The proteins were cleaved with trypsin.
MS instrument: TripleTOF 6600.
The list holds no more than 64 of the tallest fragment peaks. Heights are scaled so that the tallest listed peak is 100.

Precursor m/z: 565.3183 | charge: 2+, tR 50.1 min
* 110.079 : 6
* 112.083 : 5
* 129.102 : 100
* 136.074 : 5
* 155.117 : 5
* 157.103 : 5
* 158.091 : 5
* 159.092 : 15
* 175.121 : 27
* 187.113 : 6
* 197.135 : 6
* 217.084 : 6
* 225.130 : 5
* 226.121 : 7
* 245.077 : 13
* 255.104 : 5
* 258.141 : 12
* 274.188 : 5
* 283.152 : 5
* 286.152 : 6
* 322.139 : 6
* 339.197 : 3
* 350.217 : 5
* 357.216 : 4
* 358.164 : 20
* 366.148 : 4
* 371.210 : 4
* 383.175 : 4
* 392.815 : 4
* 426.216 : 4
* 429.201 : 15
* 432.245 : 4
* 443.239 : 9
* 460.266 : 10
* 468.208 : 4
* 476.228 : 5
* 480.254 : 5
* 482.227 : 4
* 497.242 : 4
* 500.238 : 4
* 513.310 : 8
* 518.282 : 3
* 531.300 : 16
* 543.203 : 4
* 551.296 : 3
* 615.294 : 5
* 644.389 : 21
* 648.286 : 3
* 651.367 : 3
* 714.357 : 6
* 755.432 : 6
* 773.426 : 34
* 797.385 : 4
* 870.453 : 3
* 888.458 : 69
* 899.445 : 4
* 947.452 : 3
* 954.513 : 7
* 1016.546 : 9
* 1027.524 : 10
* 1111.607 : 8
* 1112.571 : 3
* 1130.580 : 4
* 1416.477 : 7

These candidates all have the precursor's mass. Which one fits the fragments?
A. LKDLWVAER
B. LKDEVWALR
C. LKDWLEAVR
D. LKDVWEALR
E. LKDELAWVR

LKDELAWVR, candidate E. Matched b and y ions stand at 6 for A, 6 for B, 6 for C, 5 for D and 9 for E.

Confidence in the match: very high
Peaks accounted for: y1-17 = 158.091; immonium W = 159.092; y1 = 175.121; y2 = 274.188; b3-18 = 339.197; b3 = 357.216; internal LAW = 371.210; internal DELA = 429.201; y3-17 = 443.239; y3 = 460.266; y4 = 531.300; y5 = 644.389; y6-18 = 755.432; y6 = 773.426; y7-18 = 870.453; y7 = 888.458; y8 = 1016.546